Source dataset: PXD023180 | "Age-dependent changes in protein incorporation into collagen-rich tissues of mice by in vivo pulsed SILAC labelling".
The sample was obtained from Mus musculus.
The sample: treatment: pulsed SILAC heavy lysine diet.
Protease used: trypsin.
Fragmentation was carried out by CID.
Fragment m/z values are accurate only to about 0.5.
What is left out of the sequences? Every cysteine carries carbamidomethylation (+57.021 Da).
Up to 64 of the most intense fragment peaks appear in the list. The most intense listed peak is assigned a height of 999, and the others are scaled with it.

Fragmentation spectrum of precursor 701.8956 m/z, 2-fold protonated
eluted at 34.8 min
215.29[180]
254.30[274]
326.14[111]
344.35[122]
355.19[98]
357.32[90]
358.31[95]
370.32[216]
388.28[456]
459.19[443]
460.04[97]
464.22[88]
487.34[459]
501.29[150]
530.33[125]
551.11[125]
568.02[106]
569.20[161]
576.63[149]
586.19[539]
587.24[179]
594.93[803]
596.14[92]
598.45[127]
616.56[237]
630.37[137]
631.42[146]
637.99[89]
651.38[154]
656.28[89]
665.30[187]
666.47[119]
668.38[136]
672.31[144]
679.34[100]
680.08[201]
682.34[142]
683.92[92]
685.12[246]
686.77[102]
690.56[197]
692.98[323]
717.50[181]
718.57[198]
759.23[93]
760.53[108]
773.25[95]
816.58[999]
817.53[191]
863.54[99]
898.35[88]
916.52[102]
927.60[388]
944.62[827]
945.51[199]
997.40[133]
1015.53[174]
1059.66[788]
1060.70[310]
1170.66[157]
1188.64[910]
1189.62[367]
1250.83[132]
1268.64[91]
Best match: TLEDQLSEVK[+6.0201]TK[+6.0201]
Conf.: 0.99
PTMs: a heavy SILAC label on K10 and a heavy SILAC label on K12; Formula: C47[13C]12H103N15O23; Calculated monoisotopic mass: 1401.7754 Da; Error: +0.9 ppm; Intensity explained: 66%; Bond coverage: 10 of 11; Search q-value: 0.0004; Residues the ladder does not order: L6-S7
Fragment annotation: 215.29 [b2]; 254.30 [y2]; 326.14 [b3-H2O]; 344.35 [b3]; 370.32 [y3-H2O]; 388.28 [y3]; 459.19 [b4]; 460.04 [b4 13C]; 487.34 [y4]; 530.33 [y9²⁺]; 569.20 [b5-H2O]; 594.93 [y10²⁺]; 598.45 [y5-H2O]; 616.56 [y5]; 651.38 [y11²⁺]; 682.34 [b6-H2O]; 692.98 [precursor-H2O²⁺]; 816.58 [y7]; 817.53 [y7 13C]; 898.35 [b8-H2O]; 916.52 [b8]; 944.62 [y8]; 945.51 [y8 13C]; 997.40 [b9-H2O]; 1015.53 [b9]; 1059.66 [y9]; 1060.70 [y9 13C]; 1170.66 [y10-H2O]; 1188.64 [y10]; 1189.62 [y10 13C]; 1250.83 [b11]